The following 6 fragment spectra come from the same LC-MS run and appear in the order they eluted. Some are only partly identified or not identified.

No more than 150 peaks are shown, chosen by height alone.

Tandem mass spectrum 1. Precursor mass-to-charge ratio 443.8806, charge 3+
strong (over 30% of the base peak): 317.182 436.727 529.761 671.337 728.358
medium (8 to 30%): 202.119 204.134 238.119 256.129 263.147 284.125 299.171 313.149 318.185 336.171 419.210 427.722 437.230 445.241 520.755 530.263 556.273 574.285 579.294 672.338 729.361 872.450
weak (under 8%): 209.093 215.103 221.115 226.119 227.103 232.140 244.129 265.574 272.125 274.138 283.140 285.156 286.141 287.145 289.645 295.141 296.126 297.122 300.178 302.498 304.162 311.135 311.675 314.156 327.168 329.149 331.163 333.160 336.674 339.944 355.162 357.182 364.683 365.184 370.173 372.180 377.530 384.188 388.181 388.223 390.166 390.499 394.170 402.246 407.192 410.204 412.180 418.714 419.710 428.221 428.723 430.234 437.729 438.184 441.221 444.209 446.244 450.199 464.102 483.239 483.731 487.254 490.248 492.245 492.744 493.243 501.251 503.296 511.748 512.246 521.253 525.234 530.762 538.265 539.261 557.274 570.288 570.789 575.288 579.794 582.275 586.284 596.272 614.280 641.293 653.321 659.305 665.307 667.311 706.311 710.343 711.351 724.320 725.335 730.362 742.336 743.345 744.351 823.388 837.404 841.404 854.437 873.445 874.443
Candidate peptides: no peptide assigned

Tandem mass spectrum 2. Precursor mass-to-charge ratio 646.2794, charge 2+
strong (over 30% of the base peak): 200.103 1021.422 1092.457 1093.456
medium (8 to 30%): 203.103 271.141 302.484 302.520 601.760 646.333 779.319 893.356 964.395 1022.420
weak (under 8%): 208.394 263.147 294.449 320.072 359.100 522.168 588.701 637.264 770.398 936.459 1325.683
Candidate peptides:
1. AQAGANTRPC[+119.0041]PS (90%)
Mods: cysteinylation on C10
Organism: Homo sapiens
Residues whose order the peaks leave open: A1-Q2, T7-R8, P9-C10, P11-S12
Peak identities: {"203.103": "y2", "522.168": "y4", "779.319": "y6", "893.356": "y7", "964.395": "y8", "1021.422": "y9", "1092.457": "y10", "200.103": "b2", "271.141": "b3", "770.398": "b8", "601.760": "y11-H2O^2", "320.072": "internal PC[+119.0041]", "1022.420": "y9 M+1", "1093.456": "y10 M+1"}

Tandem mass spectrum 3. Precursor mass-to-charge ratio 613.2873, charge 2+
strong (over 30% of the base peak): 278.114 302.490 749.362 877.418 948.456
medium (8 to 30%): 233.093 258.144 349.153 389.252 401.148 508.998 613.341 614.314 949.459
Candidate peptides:
1. YNAQCQETIR (85%)
Mods: none
Organism: Homo sapiens
Residues whose order the peaks leave open: Y1-N2, C5-E7, T8-R10
Peak identities: {"389.252": "y3", "749.362": "y6", "877.418": "y7", "948.456": "y8", "278.114": "b2", "349.153": "b3", "949.459": "y8 M+1"}

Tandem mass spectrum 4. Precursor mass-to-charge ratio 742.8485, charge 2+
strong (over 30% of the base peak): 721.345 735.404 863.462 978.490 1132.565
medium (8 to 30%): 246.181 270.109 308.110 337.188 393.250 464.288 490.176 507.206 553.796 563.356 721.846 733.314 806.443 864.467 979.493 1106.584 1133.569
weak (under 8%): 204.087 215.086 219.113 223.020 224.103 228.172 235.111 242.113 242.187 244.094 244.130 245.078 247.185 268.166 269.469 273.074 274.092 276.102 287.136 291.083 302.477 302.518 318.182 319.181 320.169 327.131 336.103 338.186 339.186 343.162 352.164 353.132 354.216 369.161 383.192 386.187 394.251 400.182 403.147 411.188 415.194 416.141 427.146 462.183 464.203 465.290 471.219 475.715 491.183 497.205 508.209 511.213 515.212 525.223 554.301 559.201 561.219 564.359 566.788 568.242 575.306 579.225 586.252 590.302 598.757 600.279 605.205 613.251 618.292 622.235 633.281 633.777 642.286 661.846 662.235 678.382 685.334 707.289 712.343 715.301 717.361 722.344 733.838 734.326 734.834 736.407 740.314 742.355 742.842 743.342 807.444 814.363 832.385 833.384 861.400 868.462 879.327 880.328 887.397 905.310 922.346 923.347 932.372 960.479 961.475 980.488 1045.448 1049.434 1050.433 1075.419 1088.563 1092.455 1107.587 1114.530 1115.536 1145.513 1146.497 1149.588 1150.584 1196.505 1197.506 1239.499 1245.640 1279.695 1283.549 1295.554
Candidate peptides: no confident match

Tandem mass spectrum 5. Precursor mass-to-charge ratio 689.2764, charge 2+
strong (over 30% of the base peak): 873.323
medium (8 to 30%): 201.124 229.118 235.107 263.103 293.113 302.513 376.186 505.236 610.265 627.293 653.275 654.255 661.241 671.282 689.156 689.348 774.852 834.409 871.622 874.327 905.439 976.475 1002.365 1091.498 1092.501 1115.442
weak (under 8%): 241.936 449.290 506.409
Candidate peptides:
1. FDLEPDTYC[+119.0041]R (35%)
Peak identities: {"661.241": "y4", "873.323": "y6", "1002.365": "y7", "1115.442": "y8", "263.103": "b2", "376.186": "b3", "505.236": "b4", "235.107": "a2", "201.124": "internal DL-CO", "229.118": "internal DL", "874.327": "y6 M+1"}

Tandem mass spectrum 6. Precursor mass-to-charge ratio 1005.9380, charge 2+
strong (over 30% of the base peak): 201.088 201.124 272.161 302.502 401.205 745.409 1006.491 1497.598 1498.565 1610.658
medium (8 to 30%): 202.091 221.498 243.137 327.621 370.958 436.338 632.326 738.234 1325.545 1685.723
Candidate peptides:
1. SLAELGDC[+119.0041]NEDLEQVEK (35%)
Peak identities: {"632.326": "y5", "745.409": "y6", "1325.545": "y10", "1497.598": "y12", "1610.658": "y13", "201.124": "b2", "272.161": "b3", "401.205": "b4", "201.088": "internal AE", "243.137": "internal EL"}

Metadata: Taxonomy: Homo sapiens. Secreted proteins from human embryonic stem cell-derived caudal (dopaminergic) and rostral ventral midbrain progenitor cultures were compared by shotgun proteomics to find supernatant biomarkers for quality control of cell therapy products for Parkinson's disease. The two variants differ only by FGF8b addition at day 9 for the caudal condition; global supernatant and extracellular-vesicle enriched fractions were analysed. Sample conditions: method: label-free LC-MS/MS, Q Exactive HF-X. The protease used was trypsin. How were the ions fragmented? By HCD.